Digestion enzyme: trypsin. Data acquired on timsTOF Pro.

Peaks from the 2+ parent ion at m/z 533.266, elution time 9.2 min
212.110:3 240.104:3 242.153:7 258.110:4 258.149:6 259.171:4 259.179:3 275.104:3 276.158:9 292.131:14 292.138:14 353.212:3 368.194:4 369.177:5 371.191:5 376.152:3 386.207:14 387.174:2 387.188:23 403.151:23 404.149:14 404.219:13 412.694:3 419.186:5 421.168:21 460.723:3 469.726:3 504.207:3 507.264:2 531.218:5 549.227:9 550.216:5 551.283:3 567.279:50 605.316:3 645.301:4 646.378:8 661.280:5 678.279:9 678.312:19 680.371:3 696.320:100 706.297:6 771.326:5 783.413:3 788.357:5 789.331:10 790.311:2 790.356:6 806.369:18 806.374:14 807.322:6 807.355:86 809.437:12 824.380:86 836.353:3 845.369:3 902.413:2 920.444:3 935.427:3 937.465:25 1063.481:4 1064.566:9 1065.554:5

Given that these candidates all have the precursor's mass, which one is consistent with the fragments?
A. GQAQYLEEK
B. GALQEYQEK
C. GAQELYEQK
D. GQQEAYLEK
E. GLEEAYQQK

Answer: B (GALQEYQEK). Matched b and y ions stand at 1 for A, 8 for B, 4 for C, 1 for D and 0 for E.

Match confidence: 0.99
Fragment annotation: [(696.32, "y5"), (807.36, "y6-NH3"), (824.38, "y6"), (567.28, "y4"), (937.47, "y7"), (387.19, "y3-NH3"), (678.31, "y5-H2O"), (806.37, "y6-H2O"), (386.21, "y3-H2O"), (292.13, "internal-YQ"), (404.22, "y3"), (276.16, "y2"), (242.15, "b3"), (258.15, "y2-H2O"), (371.19, "internal-LQE"), (550.22, "internal-EYQE"), (258.11, "internal-QE"), (460.72, "y7-NH3 2+"), (412.69, "y6 2+"), (920.44, "y7-NH3")]